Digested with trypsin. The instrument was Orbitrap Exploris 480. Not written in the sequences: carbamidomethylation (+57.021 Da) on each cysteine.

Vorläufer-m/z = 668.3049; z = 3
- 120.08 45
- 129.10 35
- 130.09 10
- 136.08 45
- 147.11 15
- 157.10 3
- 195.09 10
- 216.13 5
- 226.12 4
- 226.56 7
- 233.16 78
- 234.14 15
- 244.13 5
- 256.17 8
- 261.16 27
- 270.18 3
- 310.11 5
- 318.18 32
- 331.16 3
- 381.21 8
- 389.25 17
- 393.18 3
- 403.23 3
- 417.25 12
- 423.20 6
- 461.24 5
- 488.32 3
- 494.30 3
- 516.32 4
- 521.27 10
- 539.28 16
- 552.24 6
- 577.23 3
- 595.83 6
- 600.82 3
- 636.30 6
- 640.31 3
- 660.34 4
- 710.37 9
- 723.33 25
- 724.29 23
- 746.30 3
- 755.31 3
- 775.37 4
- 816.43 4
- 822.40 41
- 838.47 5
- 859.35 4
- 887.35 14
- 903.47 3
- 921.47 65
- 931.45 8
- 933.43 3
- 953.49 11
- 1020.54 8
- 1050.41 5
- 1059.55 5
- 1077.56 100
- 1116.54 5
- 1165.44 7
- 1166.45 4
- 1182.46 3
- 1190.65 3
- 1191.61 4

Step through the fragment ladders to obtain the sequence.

A neutral mass of 2001.893 Da follows from the precursor at m/z 668.3049 with charge 3+.

In the y series, reading runs from the C-terminus and begins at water plus a proton (19.018):
y1 147.11: +128.09 = K
y2 234.14: +87.03 = S
y3 381.21: +147.07 = F
y4 494.30: +113.09 = L/I
y6 710.37: +216.07 = possibly D + T, or E + S
y7 838.47: +128.10 = K
y8 953.49: +115.02 = D
y9 1116.54: +163.05 = Y
Last y ion to MH+: 886.36 = an open gap

Beginning at a proton (1.007), read the b ions from the N-terminus:
b2 195.09: +194.08 = possibly G + H
b3 310.11: +115.02 = D
b4 423.20: +113.09 = L/I
b5 552.24: +129.04 = E
b7 724.29: +172.05 = possibly D + G
b8 887.35: +163.06 = Y
b9 1050.41: +163.06 = Y
b10 1165.44: +115.03 = D

These singly charged ions give only part of the sequence: (194.08 Da)DLE(172.05 Da)YYDK(216.07 Da)LFSK. L stands for leucine or isoleucine, which have the same mass.

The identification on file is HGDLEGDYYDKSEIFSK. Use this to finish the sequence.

194.08 Da is HG, whose residues add up to 194.080.
172.05 Da is GD, whose residues add up to 172.048.
216.07 Da is SE, whose residues add up to 216.075.
Calculated mass 2001.896 Da; observed 2001.893 Da.

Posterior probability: 0.99
Ion assignments: 120.08 F immonium; 136.08 Y immonium; 129.10 y1-H2O; 724.29 b7; 147.11 y1; 234.14 y2; 887.35 b8; 953.49 y8; 195.09 b2; 130.09 y1-NH3; 710.37 y6; 381.21 y3; 1165.44 b10; 552.24 b5; 423.20 b4; 310.11 b3; 1116.54 y9; 838.47 y7; 216.13 y2-H2O; 1050.41 b9; 640.31 y10^2; 755.31 b13^2; 494.30 y4; 933.43 y16^2; 746.30 b13-H2O^2; 331.16 int. DKS